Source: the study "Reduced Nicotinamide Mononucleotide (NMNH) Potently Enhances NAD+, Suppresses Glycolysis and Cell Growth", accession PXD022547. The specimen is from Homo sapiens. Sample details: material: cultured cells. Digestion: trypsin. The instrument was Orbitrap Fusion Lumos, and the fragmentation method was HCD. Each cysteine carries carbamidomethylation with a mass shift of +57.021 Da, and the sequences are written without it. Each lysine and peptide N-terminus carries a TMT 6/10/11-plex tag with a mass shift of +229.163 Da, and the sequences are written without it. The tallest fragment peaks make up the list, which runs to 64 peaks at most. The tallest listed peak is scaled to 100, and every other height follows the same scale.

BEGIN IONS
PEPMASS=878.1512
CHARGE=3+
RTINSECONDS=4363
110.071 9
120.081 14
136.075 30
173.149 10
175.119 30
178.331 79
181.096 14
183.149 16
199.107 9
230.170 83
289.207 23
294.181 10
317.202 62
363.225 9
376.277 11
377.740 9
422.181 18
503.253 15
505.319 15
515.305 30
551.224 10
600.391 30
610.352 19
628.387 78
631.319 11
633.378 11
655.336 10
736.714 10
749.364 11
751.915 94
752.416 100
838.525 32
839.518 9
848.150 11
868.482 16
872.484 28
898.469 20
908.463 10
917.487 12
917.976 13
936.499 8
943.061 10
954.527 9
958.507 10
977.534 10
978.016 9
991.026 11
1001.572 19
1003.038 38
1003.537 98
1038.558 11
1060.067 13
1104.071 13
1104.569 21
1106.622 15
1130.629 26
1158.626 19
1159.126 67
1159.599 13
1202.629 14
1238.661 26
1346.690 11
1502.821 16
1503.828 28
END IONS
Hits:
- SPTLPIYEPGLKEVVESCR 98%
Bond coverage: 9 of 18; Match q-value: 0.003; Protein: UDP-glucose 6-dehydrogenase (UGDH, O60701); Measured neutral mass: 2631.432 Da; Residues the ladder does not order: P2-T3, P5-I6, Y7-E8, P9-E13, S17-C18
Explained peaks:
ion	m/z
Y immonium	136.075
y1	175.119
whole tag	230.170
a1	289.207
b1	317.202
y3	422.181
internal PIYE	503.253
b3	515.305
y4	551.224
a4	600.391
b4	628.387
y6	749.364
y11^2	751.915
y11^2 13C	752.416
b6	838.525
precursor-NH3^3	872.484
y15^2	1003.038
b8	1130.629
y18^2	1158.626
y11	1502.821
y11 13C	1503.828